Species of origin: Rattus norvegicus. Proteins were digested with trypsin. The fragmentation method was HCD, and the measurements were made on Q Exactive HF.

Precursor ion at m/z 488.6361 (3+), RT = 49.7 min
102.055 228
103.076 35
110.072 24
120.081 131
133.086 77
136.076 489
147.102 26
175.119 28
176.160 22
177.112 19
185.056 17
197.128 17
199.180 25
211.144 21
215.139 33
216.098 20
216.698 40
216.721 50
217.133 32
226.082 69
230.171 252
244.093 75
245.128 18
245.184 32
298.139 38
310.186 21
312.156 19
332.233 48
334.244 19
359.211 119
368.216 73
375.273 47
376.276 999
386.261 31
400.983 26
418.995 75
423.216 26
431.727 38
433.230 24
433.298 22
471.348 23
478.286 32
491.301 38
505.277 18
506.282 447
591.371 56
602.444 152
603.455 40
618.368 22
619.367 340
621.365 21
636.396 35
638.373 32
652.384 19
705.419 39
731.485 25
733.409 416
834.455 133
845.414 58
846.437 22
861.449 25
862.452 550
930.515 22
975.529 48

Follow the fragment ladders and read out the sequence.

The neutral mass calculated from the precursor m/z 488.6361 and charge 3+ is 1462.886 Da.

The y series goes from the C-terminus, and its starting value is water plus a proton (19.018):
y1 376.276: +357.258 = K(+229.16)
y3 602.444: +226.168 = possibly L/I + L/I
y4 731.485: +129.041 = E
MH+ minus the last y ion: 732.41 = an unread stretch

b ladder from the N-terminus, baseline proton = 1.007:
b1 359.211: +358.204 = E with the terminal +229.16
b2 506.282: +147.071 = F
b3 619.367: +113.085 = L/I
b4 733.409: +114.042 = N
b5 862.452: +129.043 = E
b6 975.529: +113.077 = L/I
MH+ - H2O - last b ion: 470.35 = a mass that would fit K(+229.16) + L/I

Given the precursor mass, the b ion at 975.529 and the y ion at 376.276 break bonds that are 113.10 apart: L/I

The matching peptide is [TMT6plex]-EFLNELLK[TMT6plex]; 1462.880 Da is its calculated mass. Caveat: nothing in these steps tells L from I.

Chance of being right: 99%
Fragment annotation: 102.055 = E immonium; 120.081 = F immonium; 216.098 = int. NE-CO; 226.082 = int. NE-H2O; 230.171 = whole tag; 244.093 = int. NE; 245.184 = y2++; 359.211 = b1; 376.276 = y1; 471.348 = y2-H2O; 478.286 = a2; 506.282 = b2; 591.371 = a3; 602.444 = y3; 619.367 = b3; 705.419 = a4; 731.485 = y4; 733.409 = b4; 834.455 = a5; 862.452 = b5; 975.529 = b6